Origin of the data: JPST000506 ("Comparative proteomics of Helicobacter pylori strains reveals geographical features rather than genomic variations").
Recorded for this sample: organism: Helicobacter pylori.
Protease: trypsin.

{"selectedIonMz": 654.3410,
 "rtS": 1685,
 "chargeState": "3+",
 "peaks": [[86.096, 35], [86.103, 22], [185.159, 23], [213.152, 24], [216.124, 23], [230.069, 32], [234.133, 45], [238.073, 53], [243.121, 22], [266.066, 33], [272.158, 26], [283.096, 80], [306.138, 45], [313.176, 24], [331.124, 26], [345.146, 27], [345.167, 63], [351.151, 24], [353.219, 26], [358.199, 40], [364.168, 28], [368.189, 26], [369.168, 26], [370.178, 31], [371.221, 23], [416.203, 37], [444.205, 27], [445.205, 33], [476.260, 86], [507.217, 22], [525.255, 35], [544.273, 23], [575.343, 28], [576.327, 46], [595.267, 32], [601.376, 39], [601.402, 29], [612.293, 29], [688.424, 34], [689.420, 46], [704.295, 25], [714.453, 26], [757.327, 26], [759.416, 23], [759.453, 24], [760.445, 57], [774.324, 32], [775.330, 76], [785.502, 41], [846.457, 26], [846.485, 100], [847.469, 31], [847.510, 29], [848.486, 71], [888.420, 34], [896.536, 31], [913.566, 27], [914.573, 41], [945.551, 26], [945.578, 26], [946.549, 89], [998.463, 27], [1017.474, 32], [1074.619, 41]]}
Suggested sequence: TGDGLVC[Carbamidomethyl]ALQVSALVLESK as its M+1 isotope (prob. 0.40) or TGDGLVC[Carbamidomethyl]ALQ[Deamidated]VSALVLESK (prob. 0.25)
The 1 Da shift has two readings: isotope or deamidation.
Marked peaks (best match): 86.096: imm(L/I), 331.124: b4, 345.167: y3-H2O, 371.221: y7-H2O 2+, 444.205: b5, 476.260: y4, 525.255: b6-H2O, 575.343: y5, 688.424: y6, 759.453: y7, 846.485: y8, 945.551: y9, 946.549: y9 isotope, 998.463: b10-NH3